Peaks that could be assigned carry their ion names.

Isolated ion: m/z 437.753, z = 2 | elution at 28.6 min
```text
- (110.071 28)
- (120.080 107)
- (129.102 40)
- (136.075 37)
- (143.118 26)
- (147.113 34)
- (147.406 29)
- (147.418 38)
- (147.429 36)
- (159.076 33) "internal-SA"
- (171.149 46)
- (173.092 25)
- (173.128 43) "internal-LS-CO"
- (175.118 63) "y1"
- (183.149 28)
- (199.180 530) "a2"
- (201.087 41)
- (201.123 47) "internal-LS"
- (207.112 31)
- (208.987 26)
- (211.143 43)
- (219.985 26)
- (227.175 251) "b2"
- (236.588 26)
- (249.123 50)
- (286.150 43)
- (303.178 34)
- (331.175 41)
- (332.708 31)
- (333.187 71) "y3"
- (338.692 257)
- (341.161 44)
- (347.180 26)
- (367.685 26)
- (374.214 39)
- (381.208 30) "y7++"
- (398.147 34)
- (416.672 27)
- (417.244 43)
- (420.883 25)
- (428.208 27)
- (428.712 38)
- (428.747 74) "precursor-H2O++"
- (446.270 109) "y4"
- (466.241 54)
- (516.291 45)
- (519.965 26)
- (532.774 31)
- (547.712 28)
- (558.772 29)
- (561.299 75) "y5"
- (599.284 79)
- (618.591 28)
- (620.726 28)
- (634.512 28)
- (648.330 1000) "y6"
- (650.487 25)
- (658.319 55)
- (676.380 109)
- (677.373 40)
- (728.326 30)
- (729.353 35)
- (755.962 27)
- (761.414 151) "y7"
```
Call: LLSDISAR
Match confidence: 0.99
PTMs: none | Chemical formula: C37H67N11O13 | Explained intensity: 54% | Residues the ladder does not order: S6-A7

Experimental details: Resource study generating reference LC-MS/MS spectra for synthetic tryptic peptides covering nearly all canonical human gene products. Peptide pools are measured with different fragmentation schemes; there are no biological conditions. Experimental condition: run type: standard. Fragmented using HCD. Origin: chemical peptide synthesis.